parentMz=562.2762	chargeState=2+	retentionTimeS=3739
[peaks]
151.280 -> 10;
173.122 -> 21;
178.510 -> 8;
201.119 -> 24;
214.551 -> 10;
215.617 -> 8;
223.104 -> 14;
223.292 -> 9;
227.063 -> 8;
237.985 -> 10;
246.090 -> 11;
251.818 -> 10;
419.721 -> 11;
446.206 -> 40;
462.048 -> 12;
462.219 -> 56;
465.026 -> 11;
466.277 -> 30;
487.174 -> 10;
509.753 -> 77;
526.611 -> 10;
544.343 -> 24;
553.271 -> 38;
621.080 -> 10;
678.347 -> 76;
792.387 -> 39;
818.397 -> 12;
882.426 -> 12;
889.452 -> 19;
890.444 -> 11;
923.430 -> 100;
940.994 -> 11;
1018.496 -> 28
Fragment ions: b2+ (201.119) | internal-MN (246.090) | b4+ (446.206) | y8++ (462.219) | b9++ (509.753) | precursor-H2O++ (553.271) | y6+ (678.347) | y7+ (792.387) | b8+ (889.452) | y8+ (923.430) | b9+ (1018.496)
Peptide call: TVMNPKFAES (prob. 99%)
PTMs: none; Cleavages seen: 5 of 9; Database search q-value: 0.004; Species: Homo sapiens; Order not fixed by the main ion series: T1-V2, P5-A8

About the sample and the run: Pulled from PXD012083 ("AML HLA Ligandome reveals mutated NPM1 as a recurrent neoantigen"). This sample is of Homo sapiens origin. Proteolytic digestion was not part of the sample preparation. The fragments were produced by CID.